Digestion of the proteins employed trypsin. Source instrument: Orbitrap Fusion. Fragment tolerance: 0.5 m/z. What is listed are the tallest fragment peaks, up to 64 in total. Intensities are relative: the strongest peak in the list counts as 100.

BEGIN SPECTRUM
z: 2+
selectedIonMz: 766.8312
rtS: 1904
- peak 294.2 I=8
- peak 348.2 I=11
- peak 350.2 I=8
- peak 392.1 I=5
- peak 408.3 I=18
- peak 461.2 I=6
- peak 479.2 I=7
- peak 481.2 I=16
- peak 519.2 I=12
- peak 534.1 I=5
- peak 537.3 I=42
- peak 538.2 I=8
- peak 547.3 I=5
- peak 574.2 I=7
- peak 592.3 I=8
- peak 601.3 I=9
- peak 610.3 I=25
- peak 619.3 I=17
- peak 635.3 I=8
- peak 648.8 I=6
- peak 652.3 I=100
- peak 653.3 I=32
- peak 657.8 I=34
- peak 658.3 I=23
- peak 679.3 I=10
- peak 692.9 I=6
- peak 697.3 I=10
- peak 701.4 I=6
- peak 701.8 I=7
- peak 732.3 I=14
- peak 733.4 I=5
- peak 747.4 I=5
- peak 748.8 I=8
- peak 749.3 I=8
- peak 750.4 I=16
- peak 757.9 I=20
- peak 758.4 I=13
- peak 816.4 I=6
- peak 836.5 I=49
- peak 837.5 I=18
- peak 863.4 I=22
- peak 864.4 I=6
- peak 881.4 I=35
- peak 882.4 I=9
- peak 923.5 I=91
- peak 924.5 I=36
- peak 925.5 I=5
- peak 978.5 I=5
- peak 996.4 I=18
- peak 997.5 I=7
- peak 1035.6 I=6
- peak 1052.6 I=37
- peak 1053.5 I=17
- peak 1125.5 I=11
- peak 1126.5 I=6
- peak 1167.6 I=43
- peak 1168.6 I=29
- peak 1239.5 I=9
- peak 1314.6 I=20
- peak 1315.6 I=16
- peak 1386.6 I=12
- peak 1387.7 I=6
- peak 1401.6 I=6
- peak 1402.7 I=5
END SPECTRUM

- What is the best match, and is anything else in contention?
  MSFDESALDENFK (very strong, 99%)

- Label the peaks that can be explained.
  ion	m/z
y2	294.2
b3-H2O	348.2
y3	408.3
b4	481.2
y4-H2O	519.2
y4	537.3
y4 isotope	538.2
b5-H2O	592.3
b5	610.3
y5-NH3	635.3
y11-H2O++	648.8
y5	652.3
y5 isotope	653.3
y11++	657.8
b6-H2O	679.3
b6	697.3
y12++	701.4
y6-H2O	747.4
b7-H2O	750.4
precursor-H2O++	757.9
y7	836.5
y7 isotope	837.5
b8-H2O	863.4
b8	881.4
b8 isotope	882.4
y8	923.5
y8 isotope	924.5
b9-H2O	978.5
b9	996.4
b9 isotope	997.5
y9-NH3	1035.6
y9	1052.6
y9 isotope	1053.5
b10	1125.5
b10 isotope	1126.5
y10	1167.6
y10 isotope	1168.6
b11	1239.5
y11	1314.6
y11 isotope	1315.6
b12	1386.6
b12 isotope	1387.7
y12	1401.6
y12 isotope	1402.7